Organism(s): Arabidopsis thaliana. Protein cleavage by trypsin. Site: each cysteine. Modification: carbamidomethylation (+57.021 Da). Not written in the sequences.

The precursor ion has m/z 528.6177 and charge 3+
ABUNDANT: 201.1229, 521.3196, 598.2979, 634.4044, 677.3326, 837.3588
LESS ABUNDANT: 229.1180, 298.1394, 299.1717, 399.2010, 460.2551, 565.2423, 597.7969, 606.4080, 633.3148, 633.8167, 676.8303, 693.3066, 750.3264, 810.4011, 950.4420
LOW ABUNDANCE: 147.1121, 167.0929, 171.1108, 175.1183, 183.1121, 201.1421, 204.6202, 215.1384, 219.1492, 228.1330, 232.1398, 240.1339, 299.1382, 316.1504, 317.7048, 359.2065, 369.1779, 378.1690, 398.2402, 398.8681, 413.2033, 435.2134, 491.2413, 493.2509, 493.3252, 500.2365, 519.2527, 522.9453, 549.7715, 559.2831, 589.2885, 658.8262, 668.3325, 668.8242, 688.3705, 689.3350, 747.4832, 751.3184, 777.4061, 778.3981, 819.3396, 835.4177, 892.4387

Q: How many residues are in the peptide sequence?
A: Residues: 16.

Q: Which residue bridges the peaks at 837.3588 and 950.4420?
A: The gap amounts to 113.0832; the matching residue is leucine or isoleucine (L/I) at residue mass 113.0841.

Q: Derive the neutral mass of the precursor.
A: 1582.831 Da = 3 × (m/z − 1.00728).

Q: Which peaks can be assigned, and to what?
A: 147.11 (y1 +K); 491.24 (y5); 693.31 (y7 +SD); 750.33 (y8 +G); 837.36 (y9 +S); 950.44 (y10 +I); 204.62 (b4++); 521.32 (b5 +L); 634.40 (b6 +I); 317.70 (b6++); 747.48 (b7 +I); 201.12 (y2-NH3); 819.34 (y9-H2O); 493.33 (a5); 606.41 (a6); 522.95 (p-NH3+++)

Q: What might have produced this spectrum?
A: RGPPLIISGSDDGTAK, secure

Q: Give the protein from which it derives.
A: At2g43770 (At2g43770, O22826), residues 149 to 164; the same sequence is also encoded elsewhere (other genes: 1).

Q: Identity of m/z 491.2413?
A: m/z: 491.2413 | Ion: y5 | Description: the last 5 residues (DGTAK), charge 1+